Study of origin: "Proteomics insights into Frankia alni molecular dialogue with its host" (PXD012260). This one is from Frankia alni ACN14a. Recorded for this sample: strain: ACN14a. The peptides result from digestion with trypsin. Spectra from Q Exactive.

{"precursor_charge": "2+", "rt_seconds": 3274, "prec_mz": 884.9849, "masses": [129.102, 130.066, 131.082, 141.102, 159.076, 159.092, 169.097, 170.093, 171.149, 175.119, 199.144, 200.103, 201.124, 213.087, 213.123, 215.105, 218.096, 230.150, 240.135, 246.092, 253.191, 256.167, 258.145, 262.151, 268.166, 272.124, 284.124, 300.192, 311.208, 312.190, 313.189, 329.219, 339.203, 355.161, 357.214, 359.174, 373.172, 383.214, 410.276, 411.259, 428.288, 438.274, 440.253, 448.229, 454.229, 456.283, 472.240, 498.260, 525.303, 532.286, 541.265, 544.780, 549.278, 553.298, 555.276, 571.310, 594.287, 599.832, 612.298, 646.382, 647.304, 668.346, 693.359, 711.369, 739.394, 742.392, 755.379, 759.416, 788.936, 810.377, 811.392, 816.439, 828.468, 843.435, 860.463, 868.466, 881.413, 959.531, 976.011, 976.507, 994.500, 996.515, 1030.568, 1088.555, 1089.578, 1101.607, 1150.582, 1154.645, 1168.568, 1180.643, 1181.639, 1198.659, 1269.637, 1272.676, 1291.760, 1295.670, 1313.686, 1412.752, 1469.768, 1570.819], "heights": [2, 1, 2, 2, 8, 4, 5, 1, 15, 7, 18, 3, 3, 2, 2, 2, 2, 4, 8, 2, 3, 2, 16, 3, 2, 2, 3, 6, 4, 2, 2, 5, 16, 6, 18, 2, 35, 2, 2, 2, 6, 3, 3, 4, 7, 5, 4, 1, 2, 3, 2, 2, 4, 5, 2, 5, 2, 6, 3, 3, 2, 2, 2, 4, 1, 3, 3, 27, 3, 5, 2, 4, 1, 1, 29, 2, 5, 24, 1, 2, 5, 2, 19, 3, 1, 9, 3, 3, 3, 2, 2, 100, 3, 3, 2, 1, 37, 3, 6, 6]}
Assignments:
* 131.082 = int TG-CO
* 141.102 = int PA-CO
* 159.076 = int TG
* 159.092 = immonium W
* 169.097 = int PA
* 171.149 = a2
* 175.119 = y1
* 199.144 = b2
* 201.124 = int VT
* 213.087 = int DP
* 240.135 = int PAA
* 258.145 = int VTG
* 262.151 = y2
* 272.124 = int GVD
* 284.124 = int DPA
* 300.192 = b3
* 312.190 = int TPL
* 329.219 = a4
* 339.203 = b4-H2O
* 355.161 = int DPAA
* 357.214 = b4
* 373.172 = int TGVD
* 411.259 = int VTPL
* 428.288 = a5
* 438.274 = b5-H2O
* 440.253 = int PAAVT
* 448.229 = y3
* 456.283 = b5
* 549.278 = y4
* 553.298 = b6-H2O
* 571.310 = b6
* 599.832 = y11 2+
* 739.394 = b8
* 742.392 = y6-NH3
* 759.416 = y6
* 843.435 = y7-NH3
* 860.463 = y7
* 959.531 = y8
* 1030.568 = y9
* 1101.607 = y10
* 1180.643 = y11-H2O
* 1181.639 = y11-NH3
* 1198.659 = y11
* 1295.670 = y12-H2O
* 1313.686 = y12
* 1412.752 = y13
* 1469.768 = y14
* 1570.819 = y15
Peptide: VVTGVDPAAVTPLTWSR (99%)
Theoretical neutral mass: 1767.9519 Da
Matched intensity: 79%
Residues whose order the peaks leave open: P12-L13
Probably mixed in: RIPYQVAMELALTGDQLSAVDAHR (3+), giving y3 383.214, y6 668.346, y7 755.379, b7 828.468, y8 868.466, b9 1088.555, y11 1168.568, b11 1272.676